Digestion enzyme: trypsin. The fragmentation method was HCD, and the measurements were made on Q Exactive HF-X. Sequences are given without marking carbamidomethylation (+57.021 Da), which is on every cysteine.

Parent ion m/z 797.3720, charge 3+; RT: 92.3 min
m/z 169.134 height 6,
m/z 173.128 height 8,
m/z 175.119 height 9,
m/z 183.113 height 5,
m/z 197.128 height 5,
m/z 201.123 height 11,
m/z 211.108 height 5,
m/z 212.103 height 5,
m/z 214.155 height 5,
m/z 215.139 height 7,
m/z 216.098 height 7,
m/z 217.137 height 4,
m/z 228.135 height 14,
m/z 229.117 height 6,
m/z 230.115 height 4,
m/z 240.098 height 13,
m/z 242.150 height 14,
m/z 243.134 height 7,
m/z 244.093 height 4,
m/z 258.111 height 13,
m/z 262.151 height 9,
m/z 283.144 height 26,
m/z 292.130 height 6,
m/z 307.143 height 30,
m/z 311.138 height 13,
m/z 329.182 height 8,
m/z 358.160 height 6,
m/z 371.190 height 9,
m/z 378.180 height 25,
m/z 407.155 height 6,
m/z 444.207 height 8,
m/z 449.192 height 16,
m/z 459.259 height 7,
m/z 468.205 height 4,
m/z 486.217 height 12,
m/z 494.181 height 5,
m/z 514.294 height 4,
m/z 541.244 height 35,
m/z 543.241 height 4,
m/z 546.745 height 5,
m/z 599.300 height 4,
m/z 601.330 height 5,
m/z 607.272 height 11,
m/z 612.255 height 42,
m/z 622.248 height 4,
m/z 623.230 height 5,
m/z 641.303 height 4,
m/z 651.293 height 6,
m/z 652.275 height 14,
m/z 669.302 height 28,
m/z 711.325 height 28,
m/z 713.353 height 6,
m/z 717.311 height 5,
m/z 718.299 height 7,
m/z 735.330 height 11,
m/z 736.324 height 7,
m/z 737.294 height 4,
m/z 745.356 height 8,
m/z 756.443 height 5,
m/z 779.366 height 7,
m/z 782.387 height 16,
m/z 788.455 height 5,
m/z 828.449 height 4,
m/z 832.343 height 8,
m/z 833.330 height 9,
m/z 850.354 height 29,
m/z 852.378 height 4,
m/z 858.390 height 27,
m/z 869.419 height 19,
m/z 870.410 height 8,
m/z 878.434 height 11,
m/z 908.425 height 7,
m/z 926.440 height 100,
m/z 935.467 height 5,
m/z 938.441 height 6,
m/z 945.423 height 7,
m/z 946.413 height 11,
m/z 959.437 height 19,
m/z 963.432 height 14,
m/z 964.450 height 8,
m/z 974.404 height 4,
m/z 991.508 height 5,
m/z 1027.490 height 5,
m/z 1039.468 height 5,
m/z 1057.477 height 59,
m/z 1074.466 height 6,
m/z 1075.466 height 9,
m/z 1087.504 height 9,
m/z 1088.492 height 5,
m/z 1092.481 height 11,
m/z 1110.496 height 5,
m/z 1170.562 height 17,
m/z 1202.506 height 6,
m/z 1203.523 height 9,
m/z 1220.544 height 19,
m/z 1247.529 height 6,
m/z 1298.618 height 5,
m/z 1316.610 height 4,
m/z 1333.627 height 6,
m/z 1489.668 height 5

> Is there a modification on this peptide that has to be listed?
The answer is no.

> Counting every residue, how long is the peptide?
It has 20 residues.

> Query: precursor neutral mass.
Computed: 2389.094 Da. Method: (m/z − 1.00728) × 3.

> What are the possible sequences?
{"INTDYQDLEQLMGSIQYACK": "99%"}

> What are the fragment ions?
y2 307.14
y3 378.18
y4 541.24
y5 669.30
y6 782.39
y7 869.42
y8 926.44
y9 1057.48
y10 1170.56
y11 1298.62
b2 228.14
b3 329.18
b4 444.21
b5 607.27
b6 735.33
b7 850.35
b8 963.43
b9 1092.48
b10 1220.54
b11 1333.63
y5-17 652.28
y8-18 908.43
y9-18 1039.47
y11-17^2+ 641.30
b2-17 211.11
b6-17 718.30
b7-18 832.34
b7-17 833.33
b8-18 945.42
b8-17 946.41
b9-18 1074.47
b9-17 1075.47
b10-17 1203.52
b11-17 1316.61
SI-28 internal 173.13
SI-18 internal 183.11
SI internal 201.12
QL-28 internal 214.16
LE-28 internal 215.14
NT internal 216.10
DL internal 229.12
QL internal 242.15
LE internal 243.13
QD internal 244.09
YQ internal 292.13
DLE internal 358.16
LEQ internal 371.19
DYQ internal 407.16
QDLE internal 486.22

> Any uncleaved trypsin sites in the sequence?
Count: 0.

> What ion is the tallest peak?
m/z 926.440: y8, the last 8 residues (GSIQYACK), charge 1+.

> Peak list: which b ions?
b2, b3, b4, b5, b6, b7, b8, b9, b10 and b11.